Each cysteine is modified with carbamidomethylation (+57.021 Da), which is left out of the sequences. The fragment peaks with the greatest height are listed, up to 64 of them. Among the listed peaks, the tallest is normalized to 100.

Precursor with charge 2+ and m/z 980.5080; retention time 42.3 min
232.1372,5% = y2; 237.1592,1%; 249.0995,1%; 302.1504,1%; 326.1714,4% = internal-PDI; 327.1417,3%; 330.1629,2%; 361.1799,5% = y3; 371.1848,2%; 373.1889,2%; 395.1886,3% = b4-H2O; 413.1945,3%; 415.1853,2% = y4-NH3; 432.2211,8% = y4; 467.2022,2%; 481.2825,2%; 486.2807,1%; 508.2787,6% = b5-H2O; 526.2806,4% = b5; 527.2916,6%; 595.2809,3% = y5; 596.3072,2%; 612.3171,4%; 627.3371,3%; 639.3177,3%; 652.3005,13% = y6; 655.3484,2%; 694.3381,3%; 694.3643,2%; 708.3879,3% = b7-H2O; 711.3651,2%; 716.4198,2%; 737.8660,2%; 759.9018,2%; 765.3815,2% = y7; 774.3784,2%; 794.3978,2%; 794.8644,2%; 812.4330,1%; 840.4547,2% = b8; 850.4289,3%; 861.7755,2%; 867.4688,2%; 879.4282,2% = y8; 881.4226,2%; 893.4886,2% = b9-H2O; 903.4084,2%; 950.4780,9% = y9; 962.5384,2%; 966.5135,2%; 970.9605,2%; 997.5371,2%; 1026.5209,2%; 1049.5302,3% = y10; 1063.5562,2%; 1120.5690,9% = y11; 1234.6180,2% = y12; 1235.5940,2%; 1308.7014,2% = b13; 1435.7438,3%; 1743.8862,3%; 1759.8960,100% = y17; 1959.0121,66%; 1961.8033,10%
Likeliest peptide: TVPDISLNAVANLGYAEGR
Confidence in the match: confident
Modifications: none | Chemical formula: C85H138N24O29 | Calculated monoisotopic mass: 1959.0062 Da | Precursor mass error: -2.4 ppm | Share of listed intensity explained: 53% | Bonds covered: 13 of 18 | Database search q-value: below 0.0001 | Protein's organism: Caulobacter vibrioides | Observed mass: 1959.001 Da | Stretches of unproven order: T1-V2, P3-I5, S6-L7, G18-R19

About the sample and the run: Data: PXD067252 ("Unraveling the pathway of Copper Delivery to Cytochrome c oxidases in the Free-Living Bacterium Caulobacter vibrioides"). Sample organism: Caulobacter vibrioides NA1000. Sample conditions: strain: NA1000; material: whole cells. The proteins were cleaved with trypsin. Instrument used: timsTOF Pro.